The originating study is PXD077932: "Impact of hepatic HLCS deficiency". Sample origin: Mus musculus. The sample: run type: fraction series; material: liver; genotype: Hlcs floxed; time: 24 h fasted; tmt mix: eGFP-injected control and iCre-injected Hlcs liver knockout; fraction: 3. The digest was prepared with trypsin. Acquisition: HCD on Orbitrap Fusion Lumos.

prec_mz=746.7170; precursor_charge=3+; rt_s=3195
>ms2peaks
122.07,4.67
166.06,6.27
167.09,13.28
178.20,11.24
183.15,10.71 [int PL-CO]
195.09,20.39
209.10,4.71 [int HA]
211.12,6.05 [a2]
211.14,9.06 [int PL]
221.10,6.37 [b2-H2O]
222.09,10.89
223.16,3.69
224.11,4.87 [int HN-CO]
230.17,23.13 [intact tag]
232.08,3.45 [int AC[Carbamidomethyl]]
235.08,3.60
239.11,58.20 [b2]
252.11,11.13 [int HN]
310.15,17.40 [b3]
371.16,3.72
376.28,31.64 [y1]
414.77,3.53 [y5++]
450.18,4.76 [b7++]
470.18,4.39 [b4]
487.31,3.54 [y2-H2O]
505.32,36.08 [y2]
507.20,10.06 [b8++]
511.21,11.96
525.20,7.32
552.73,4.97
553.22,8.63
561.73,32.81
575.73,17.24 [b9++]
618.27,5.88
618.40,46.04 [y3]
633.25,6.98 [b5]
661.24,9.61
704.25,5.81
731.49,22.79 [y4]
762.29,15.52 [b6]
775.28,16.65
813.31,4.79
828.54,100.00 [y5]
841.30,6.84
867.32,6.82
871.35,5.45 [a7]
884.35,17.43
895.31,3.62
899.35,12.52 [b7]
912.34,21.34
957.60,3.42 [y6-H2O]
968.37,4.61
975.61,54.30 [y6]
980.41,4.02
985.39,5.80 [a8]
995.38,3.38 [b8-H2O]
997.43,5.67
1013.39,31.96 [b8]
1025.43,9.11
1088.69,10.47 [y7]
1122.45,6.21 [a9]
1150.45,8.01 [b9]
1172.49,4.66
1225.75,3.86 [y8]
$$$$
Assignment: THAC[Carbamidomethyl]YEHNHIFPLLEK[TMT6plex]
Assignment confidence: confident
Alternative assignments: n/a
Modified residues: carbamidomethylation on C4 and a TMT 6/10/11-plex tag on K16
Elemental formula: C99[13C]4H153N26[15N]O27S
Calculated monoisotopic mass: 2237.1254 Da
Mass error: +1.7 ppm
Matched intensity: 69%
Bonds covered: 14 of 15
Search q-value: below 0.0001
Organism: Mus musculus